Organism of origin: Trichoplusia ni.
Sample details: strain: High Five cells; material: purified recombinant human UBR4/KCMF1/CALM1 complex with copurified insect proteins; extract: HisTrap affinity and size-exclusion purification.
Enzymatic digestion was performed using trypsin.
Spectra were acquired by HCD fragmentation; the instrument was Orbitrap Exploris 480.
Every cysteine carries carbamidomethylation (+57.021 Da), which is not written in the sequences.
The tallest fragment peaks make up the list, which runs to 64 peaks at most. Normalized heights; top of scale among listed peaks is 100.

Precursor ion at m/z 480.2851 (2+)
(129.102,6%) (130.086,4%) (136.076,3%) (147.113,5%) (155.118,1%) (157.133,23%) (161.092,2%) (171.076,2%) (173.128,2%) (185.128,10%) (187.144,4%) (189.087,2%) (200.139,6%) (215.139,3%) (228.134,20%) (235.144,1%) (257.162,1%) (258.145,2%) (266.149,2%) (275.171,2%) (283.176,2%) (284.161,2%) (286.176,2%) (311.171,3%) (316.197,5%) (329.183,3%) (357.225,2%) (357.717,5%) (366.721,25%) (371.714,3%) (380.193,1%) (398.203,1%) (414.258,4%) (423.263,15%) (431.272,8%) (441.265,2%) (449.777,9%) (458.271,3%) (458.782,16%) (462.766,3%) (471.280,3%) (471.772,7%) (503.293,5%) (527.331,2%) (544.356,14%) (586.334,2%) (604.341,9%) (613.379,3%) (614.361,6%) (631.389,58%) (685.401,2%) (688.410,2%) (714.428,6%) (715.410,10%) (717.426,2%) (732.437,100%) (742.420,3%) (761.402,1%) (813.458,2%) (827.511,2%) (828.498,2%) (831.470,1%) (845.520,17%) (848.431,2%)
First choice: NLTSLRQK
Probability correct: 99%
Modified residues: none; Formula: C40H74N14O13; Matched intensity: 77%; Cleavages seen: 7 of 7; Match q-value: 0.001
Fragment ions: 147.113 (y1+); 275.171 (y2+); 431.272 (y3+); 544.356 (y4+); 631.389 (y5+); 316.197 (y5++); 732.437 (y6+); 366.721 (y6++); 845.520 (y7+); 423.263 (y7++); 228.134 (b2+); 329.183 (b3+); 685.401 (b6+); 813.458 (b7+); 129.102 (y1-H2O+); 130.086 (y1-NH3+); 257.162 (y2-H2O+); 258.145 (y2-NH3+); 527.331 (y4-NH3+); 613.379 (y5-H2O+); 614.361 (y5-NH3+); 714.428 (y6-H2O+); 715.410 (y6-NH3+); 357.717 (y6-H2O++); 827.511 (y7-H2O+); 828.498 (y7-NH3+); 414.258 (y7-H2O++); 311.171 (b3-H2O+); 398.203 (b4-H2O+); 200.139 (a2+); 471.280 (precursor-H2O++); 471.772 (precursor-NH3++); 161.092 (internal TS-CO); 171.076 (internal TS-H2O); 187.144 (internal LT-CO); 189.087 (internal TS); 215.139 (internal LT); 357.225 (internal SLR); 458.271 (internal TSLR)